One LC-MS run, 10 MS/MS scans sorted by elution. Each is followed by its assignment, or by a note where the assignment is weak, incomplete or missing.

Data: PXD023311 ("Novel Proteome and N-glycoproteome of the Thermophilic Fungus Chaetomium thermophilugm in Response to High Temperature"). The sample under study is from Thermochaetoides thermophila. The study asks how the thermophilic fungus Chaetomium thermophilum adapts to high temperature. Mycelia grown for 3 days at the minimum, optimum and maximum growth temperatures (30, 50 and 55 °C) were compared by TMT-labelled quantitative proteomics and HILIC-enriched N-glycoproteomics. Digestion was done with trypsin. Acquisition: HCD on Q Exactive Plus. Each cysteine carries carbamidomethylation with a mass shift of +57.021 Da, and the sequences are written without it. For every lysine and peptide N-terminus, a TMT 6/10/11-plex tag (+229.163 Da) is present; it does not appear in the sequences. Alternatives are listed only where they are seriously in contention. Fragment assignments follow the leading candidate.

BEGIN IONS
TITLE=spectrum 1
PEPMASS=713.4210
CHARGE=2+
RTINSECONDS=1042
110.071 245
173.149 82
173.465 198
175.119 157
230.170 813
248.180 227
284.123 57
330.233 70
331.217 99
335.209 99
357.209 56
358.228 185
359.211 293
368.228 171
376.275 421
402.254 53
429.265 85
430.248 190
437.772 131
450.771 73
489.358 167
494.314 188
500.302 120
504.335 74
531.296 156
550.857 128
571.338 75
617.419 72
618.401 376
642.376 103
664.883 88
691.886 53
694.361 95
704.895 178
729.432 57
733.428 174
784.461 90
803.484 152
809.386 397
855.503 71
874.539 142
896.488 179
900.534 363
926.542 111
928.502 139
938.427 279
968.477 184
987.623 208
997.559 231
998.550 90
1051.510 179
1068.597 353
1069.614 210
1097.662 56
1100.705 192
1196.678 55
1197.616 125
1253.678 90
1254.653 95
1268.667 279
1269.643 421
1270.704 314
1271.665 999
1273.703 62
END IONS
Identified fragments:
y1	175.12
y9	855.50
y10	926.54
b1	358.23
b2	429.27
b3	500.30
b4	571.34
b5	642.38
b9	928.50
y3-NH3	368.23
a1	330.23
whole tag	230.17
Call: QAAAAAAGSLPIR
P(correct): 90%
PTMs: only the fixed ones; From protein: Eukaryotic translation initiation factor 3 subunit A (TIF32, G0SHB1); Protein positions: 900-912; Species: Chaetomium thermophilum

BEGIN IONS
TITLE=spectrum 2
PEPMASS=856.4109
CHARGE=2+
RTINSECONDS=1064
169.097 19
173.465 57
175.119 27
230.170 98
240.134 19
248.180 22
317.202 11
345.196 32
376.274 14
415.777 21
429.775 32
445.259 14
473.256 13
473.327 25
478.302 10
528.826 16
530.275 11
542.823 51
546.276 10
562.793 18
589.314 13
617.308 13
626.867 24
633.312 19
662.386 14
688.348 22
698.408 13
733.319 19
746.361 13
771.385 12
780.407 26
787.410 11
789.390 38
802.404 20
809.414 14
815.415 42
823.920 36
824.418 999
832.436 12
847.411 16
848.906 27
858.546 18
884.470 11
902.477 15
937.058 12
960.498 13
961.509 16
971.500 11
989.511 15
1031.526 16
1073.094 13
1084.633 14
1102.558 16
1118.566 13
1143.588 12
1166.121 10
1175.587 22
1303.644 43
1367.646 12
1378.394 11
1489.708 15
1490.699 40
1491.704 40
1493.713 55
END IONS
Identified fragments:
y1	175.12
y15	1367.65
b1	345.20
b3	473.26
b4	530.28
b5	617.31
b6	688.35
b7	789.39
b8	902.48
b9	989.51
y8-CH4SO	746.36
y10-CH4SO	960.50
y11-CH4SO	1031.53
y12-CH4SO	1118.57
y13-CH4SO	1175.59
y15-CH4SO	1303.64
b7-H2O	771.39
b8-H2O	884.47
b9-H2O	971.50
a1	317.20
a3	445.26
a5	589.31
a9	961.51
p-CH4SO²⁺	824.42
p-H2O²⁺	847.41
whole tag	230.17
Call: DGAGSATLSMAM(ox)AGAR
P(correct): 50%
Alternatives: DGAGSATLSM(ox)AMAGAR 40%
The site of the modification is ambiguous.
From protein: Malate dehydrogenase (CTHT_0032190, G0S4Z3); Protein positions: 235-250; Species: Chaetomium thermophilum

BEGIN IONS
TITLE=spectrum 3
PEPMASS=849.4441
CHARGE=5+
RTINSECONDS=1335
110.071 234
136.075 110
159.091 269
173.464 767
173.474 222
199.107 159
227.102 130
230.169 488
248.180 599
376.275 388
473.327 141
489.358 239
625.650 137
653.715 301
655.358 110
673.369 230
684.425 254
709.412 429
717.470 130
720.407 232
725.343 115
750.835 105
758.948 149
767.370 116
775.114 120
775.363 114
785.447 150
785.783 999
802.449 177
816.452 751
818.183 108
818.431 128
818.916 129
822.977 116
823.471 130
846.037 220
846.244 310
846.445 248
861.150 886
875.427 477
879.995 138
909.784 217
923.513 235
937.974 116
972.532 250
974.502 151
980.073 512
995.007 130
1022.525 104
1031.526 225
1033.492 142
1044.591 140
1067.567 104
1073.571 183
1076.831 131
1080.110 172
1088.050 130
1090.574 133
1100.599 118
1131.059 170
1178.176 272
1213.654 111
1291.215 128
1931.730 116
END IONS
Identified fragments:
y1	376.28
y5	802.45
y11²⁺	980.07
y11³⁺	653.72
y12²⁺	1044.59
y13²⁺	1080.11
y13³⁺	720.41
y15²⁺	1178.18
y15³⁺	785.78
y17²⁺	1291.22
y17³⁺	861.15
b4	673.37
b6	972.53
b7	1073.57
b4-H2O	655.36
p-NH3⁵⁺	846.04
immonium W	159.09
whole tag	230.17
p-NH3⁵⁺+i	846.24
p-NH3⁵⁺+2i	846.45
Call: DNLTLWTSSDNGEPEPVAEPSKEEKPAEEK
P(correct): 90%
PTMs: only the fixed ones; From protein: 14-3-3 domain-containing protein (CTHT_0054160, G0SBN0); Protein positions: 227-256; Species: Chaetomium thermophilum

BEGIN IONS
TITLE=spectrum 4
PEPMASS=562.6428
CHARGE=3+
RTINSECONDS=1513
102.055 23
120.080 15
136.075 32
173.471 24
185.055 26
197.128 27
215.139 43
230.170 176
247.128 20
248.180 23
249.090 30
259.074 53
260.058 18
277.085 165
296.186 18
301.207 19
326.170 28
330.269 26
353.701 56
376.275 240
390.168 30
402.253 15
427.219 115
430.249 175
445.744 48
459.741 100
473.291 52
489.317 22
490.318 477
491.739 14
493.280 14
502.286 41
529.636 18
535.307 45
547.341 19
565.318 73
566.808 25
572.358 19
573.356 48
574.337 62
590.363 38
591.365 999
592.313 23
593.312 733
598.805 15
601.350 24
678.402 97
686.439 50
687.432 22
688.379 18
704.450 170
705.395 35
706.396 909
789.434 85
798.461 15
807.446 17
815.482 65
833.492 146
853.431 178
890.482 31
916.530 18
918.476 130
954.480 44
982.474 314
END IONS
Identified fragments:
y1	376.28
y2	490.32
y3	591.37
y3²⁺	296.19
y4	704.45
y5	833.49
b1	301.21
b2	430.25
b3	593.31
b4	706.40
b5	853.43
b6	982.47
y2-NH3	473.29
y3-H2O	573.36
y3-NH3	574.34
y4-H2O	686.44
y5-H2O	815.48
y6-CH4SO	916.53
b4-H2O	688.38
b5-CH4SO	789.43
b6-CH4SO	918.48
a2	402.25
a3	565.32
a4	678.40
a6	954.48
int(LT-H2O)	197.13
int(LT)	215.14
int(M(ox)E-CO)	249.09
int(M(ox)E-H2O)	259.07
int(M(ox)E)	277.09
int(IM(ox)E)	390.17
immonium E	102.06
immonium Y	136.08
whole tag	230.17
Call: AEYIM(ox)ELTNK
P(correct): 99%
PTMs: oxidation on M5; From protein: UTP--glucose-1-phosphate uridylyltransferase (CTHT_0053750, G0SBJ0); Protein positions: 365-374; Species: Chaetomium thermophilum

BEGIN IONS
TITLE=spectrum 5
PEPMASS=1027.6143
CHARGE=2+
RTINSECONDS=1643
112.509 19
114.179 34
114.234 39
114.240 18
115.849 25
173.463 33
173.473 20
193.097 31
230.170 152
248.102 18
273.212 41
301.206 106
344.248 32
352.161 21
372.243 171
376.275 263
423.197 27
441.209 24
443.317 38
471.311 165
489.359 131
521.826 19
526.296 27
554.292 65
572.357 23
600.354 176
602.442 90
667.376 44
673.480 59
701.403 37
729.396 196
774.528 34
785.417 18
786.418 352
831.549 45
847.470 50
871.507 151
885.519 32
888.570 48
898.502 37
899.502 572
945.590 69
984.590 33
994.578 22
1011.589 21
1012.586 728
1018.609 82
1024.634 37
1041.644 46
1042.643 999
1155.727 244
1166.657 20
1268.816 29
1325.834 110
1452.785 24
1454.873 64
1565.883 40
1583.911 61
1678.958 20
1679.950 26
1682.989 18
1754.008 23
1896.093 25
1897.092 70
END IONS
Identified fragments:
y1	376.28
y2	489.36
y3	602.44
y4	673.48
y5	774.53
y6	831.55
y7	888.57
y8	945.59
y9	1042.64
y9²⁺	521.83
y10	1155.73
y11	1268.82
y12	1325.83
y13	1454.87
y14	1583.91
y15	1682.99
y16	1754.01
b1	301.21
b2	372.24
b3	471.31
b4	600.35
b5	729.40
b6	786.42
b7	899.50
b8	1012.59
b10	1166.66
b14	1452.79
b15	1565.88
b16	1678.96
y9-H2O	1024.63
b8-H2O	994.58
a1	273.21
a2	344.25
a3	443.32
a4	572.36
a5	701.40
a7	871.51
a8	984.59
p-H2O²⁺	1018.61
int(PGGGTA)	441.21
whole tag	230.17
b16+i	1679.95
Call: AAVEEGILPGGGTALIK
P(correct): 99%
PTMs: only the fixed ones; From protein: Mitochondrial heat shock protein 60-like protein (CTHT_0006080, G0RYB3); Protein positions: 432-448; Species: Chaetomium thermophilum

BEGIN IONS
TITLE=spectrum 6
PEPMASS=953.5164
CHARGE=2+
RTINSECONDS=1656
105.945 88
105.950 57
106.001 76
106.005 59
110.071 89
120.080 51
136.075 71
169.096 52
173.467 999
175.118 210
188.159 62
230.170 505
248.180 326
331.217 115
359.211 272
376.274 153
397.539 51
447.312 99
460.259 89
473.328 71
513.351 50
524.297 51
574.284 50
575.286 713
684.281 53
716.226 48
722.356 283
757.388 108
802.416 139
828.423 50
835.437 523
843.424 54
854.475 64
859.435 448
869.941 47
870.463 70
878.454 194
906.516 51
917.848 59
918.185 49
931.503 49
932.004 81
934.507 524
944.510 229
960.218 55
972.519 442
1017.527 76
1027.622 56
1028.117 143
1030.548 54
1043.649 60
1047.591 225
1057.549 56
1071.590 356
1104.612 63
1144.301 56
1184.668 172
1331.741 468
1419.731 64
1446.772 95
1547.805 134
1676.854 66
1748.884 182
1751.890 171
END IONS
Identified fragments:
y1	175.12
y10	802.42
y11	859.44
y12	972.52
y13	1071.59
y14	1184.67
y15	1331.74
y16	1446.77
y17	1547.81
b1	359.21
b2	460.26
b3	575.29
b4	722.36
b5	835.44
b6	934.51
b7	1047.59
b8	1104.61
b13	1419.73
a1	331.22
a6	906.52
p-H2O²⁺	944.51
immonium F	120.08
whole tag	230.17
Call: ETDFLVIGGGSGGLGAAR
P(correct): 99%
PTMs: only the fixed ones; From protein: Glutathione reductase (CTHT_0001910, G0RZ70); Protein positions: 7-24; Species: Chaetomium thermophilum

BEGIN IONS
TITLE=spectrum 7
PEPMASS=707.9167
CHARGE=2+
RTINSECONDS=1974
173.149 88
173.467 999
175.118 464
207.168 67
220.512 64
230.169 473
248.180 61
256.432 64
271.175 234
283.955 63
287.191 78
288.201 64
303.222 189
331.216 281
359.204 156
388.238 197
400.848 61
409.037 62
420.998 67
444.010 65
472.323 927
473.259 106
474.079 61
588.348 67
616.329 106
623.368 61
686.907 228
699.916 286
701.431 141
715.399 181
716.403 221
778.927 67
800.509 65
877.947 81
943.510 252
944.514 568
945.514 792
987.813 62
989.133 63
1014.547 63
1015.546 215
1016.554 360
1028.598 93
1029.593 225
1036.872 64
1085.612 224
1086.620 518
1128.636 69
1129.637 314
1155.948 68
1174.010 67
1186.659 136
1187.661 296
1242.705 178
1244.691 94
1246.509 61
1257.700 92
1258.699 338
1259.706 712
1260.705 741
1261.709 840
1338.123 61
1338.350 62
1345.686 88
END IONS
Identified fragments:
y1	175.12
y2	288.20
y4	472.32
b1	331.22
b2	388.24
b4	616.33
b5	715.40
b7	943.51
b8	1014.55
y2-NH3	271.18
a1	303.22
whole tag	230.17
Call: TGPMVLDALLR
P(correct): 99%
PTMs: only the fixed ones; From protein: Succinate dehydrogenase [ubiquinone] iron-sulfur subunit, mitochondrial (CTHT_0054850, G0SBU7); Protein positions: 84-94; Species: Chaetomium thermophilum

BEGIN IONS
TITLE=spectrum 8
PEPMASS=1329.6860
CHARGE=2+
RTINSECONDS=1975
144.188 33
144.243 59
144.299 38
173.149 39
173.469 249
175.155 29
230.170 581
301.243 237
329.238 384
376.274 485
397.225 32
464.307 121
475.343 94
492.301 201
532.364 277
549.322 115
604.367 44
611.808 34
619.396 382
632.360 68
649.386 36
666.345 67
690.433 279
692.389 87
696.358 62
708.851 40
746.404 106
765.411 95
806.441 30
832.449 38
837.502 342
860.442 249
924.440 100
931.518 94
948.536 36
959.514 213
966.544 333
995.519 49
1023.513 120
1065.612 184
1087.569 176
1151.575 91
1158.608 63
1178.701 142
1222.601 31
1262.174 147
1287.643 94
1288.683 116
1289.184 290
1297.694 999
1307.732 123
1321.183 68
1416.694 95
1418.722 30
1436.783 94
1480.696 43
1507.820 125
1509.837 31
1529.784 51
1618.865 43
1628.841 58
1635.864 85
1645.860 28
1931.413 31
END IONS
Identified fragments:
y1	376.27
y2	475.34
y3	532.36
y4	619.40
y5	690.43
y6	837.50
y7	966.54
y8	1065.61
y9	1178.70
y10	1307.73
y11	1436.78
y12	1507.82
y13	1635.86
b1	329.24
b2	492.30
b3	549.32
b4	696.36
b6	924.44
b7	1023.51
b8	1151.58
b9	1222.60
b11	1480.70
y7-H2O	948.54
b4-CH4SO	632.36
b5-CH4SO	746.40
b6-CH4SO	860.44
b7-CH4SO	959.51
b8-CH4SO	1087.57
b9-CH4SO	1158.61
b10-CH4SO	1287.64
b11-CH4SO	1416.69
b12-CH4SO	1529.78
b13-CH4SO	1628.84
a1	301.24
a2	464.31
a7	995.52
p-CH4SO²⁺	1297.69
p-NH3²⁺	1321.18
whole tag	230.17
Call: VYGM(ox)NNVQAEELVEFASGVK
P(correct): 90%
PTMs: oxidation on M4; From protein: ATP synthase subunit alpha (CTHT_0073120, G0SHR7); Protein positions: 82-101; Species: Chaetomium thermophilum

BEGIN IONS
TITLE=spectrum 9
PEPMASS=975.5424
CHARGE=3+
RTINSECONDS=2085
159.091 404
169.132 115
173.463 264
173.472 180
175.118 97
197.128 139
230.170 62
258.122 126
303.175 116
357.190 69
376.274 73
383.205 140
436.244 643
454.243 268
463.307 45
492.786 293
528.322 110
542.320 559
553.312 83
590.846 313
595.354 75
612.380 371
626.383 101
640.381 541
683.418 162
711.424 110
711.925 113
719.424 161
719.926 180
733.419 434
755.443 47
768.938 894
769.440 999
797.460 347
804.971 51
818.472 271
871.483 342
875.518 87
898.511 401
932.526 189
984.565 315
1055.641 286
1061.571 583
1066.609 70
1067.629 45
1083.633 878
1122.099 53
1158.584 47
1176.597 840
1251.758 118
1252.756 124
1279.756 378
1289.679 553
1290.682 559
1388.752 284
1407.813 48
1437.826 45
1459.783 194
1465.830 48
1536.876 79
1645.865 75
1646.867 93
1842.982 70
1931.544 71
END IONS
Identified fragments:
y1	175.12
y2	303.18
y5	612.38
y6	683.42
y7	797.46
y8	898.51
y9	1061.57
y10	1176.60
y11	1289.68
y12	1388.75
y13	1459.78
y14	1645.87
b5	871.48
b5²⁺	436.24
b6	984.57
b6²⁺	492.79
b7	1083.63
b7²⁺	542.32
b8²⁺	590.85
b9	1279.76
b9²⁺	640.38
b10	1465.83
b10²⁺	733.42
b11	1536.88
b11²⁺	768.94
b12²⁺	818.47
b14²⁺	932.53
y5-NH3	595.35
y10-H2O	1158.58
b7-NH3	1066.61
a7	1055.64
a9	1251.76
int(VP-CO)	169.13
int(VP)	197.13
int(WA)	258.12
int(VWA)	357.19
int(PVW)	383.21
int(PVWA)	454.24
int(PVWAV)	553.31
immonium W	159.09
whole tag	230.17
b11²⁺+i	769.44
a9+i	1252.76
y11+i	1290.68
y14+i	1646.87
Call: RQLEDLVPVWAVLDYTNAPLVQR
P(correct): 99%
PTMs: only the fixed ones; From protein: Acetolactate synthase small subunit-like protein (CTHT_0008710, G0S046); Protein positions: 147-169; Species: Chaetomium thermophilum

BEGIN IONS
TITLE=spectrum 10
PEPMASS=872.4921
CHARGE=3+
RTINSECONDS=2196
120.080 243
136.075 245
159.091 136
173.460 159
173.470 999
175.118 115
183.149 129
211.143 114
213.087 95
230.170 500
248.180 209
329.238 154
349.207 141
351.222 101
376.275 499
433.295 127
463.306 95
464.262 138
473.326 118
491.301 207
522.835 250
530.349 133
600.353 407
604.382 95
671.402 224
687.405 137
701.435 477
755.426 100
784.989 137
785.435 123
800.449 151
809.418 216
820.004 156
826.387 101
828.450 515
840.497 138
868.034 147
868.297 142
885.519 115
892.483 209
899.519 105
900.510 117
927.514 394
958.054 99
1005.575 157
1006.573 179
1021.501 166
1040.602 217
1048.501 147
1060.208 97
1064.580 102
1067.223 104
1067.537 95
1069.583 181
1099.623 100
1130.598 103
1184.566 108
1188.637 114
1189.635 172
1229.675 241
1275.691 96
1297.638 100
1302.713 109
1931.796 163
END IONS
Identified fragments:
y1	175.12
y10	1048.50
b1	329.24
b4	687.41
b5²⁺	522.84
b8²⁺	671.40
b11²⁺	820.00
b12²⁺	885.52
whole tag	230.17
Call: VLNMKPAEILAMIEEAAGTR
P(correct): 85%
PTMs: only the fixed ones; From protein: Structural maintenance of chromosomes protein (CTHT_0033000, G0S5H7); Protein positions: 153-172; Species: Chaetomium thermophilum